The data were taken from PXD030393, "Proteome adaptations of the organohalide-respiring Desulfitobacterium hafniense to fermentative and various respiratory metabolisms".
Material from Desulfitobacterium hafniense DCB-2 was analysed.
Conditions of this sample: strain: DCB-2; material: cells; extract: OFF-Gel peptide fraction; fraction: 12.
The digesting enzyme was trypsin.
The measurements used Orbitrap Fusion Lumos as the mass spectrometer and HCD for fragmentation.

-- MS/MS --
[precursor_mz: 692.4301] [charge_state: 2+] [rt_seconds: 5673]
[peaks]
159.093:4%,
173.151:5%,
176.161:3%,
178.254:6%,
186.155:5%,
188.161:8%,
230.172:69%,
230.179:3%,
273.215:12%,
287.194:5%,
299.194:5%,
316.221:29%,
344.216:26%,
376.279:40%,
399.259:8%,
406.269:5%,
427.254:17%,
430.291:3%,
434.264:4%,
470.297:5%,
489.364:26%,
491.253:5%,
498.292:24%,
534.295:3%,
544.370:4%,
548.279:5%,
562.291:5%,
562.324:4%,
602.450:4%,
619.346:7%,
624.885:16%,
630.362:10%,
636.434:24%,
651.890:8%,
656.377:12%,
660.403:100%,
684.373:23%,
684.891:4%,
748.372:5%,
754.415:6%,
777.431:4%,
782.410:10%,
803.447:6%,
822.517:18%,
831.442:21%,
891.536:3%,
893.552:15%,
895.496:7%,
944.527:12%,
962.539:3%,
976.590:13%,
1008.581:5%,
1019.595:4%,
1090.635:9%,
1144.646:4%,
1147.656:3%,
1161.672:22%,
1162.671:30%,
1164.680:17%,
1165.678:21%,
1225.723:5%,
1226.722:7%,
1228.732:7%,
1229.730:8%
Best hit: [+229.1629]-GFQGYLLK[+229.1629] (prob. 0.99)
Molecular formula: C61[13C]8H108N12[15N]2O15
Monoisotopic mass: 1382.8328 Da
Matched intensity: 24%
Backbone bonds with an ion: 7 of 7
Protein match: Phosphodiester glycosidase domain-containing protein (Dhaf_4308, B8FUP3)
Location: 129-136
Observed mass: 1382.846 Da
Fragment ions: 376.279 [y1], 489.364 [y2], 602.450 [y3], 287.194 [b1], 434.264 [b2], 562.324 [b3], 619.346 [b4], 782.410 [b5], 895.496 [b6], 1008.581 [b7], 406.269 [a2], 754.415 [a5], 230.172 [intact tag]
Apparently also in the isolation window: [+229.1629]-NM[+15.9949]AWFLK[+229.1629] [z=2] - 491.253 [b2], 562.291 [b3], 636.434 [y3], 748.372 [b4], 822.517 [y4], 893.552 [y5]